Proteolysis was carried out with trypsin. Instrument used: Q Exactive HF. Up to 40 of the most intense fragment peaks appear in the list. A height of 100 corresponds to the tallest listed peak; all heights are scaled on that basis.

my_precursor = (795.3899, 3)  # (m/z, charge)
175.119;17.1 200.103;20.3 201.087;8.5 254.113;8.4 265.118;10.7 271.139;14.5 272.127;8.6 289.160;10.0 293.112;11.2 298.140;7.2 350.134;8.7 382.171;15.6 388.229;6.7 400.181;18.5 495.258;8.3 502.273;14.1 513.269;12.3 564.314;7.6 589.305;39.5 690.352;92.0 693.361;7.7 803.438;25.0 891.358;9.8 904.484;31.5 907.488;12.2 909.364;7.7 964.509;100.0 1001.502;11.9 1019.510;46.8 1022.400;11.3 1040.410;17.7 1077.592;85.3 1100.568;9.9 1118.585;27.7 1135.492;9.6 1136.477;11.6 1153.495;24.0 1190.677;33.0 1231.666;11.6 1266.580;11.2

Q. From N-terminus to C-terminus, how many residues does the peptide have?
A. Residue count: 22.

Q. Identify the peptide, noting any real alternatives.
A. YEGFGPNGSMIIVDTLTSNVNR
Certainty: 99%
Could also be: none close

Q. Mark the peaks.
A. 175.12 [y1]; 265.12 [a2]; 289.16 [y2]; 293.11 [b2]; 350.13 [b3]; 388.23 [y3]; 502.27 [y4]; 589.31 [y5]; 690.35 [y6]; 803.44 [y7]; 891.36 [b9-H2O]; 904.48 [y8]; 909.36 [b9]; 1001.50 [y9-H2O]; 1019.51 [y9]; 1022.40 [b10-H2O]; 1040.41 [b10]; 1100.57 [y10-H2O]; 1118.59 [y10]; 1135.49 [b11-H2O]; 1136.48 [b11-NH3]; 1153.50 [b11]; 1231.67 [y11]; 1266.58 [b12]

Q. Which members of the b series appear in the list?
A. b2, b3, b9, b10, b11 and b12.

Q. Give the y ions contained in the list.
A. y1, y2, y3, y4, y5, y6, y7, y8, y9, y10 and y11.

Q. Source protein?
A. Probable transcriptional regulatory protein SMU_1789c (SMU_1789c, Q8DSJ4), residues 84 to 105.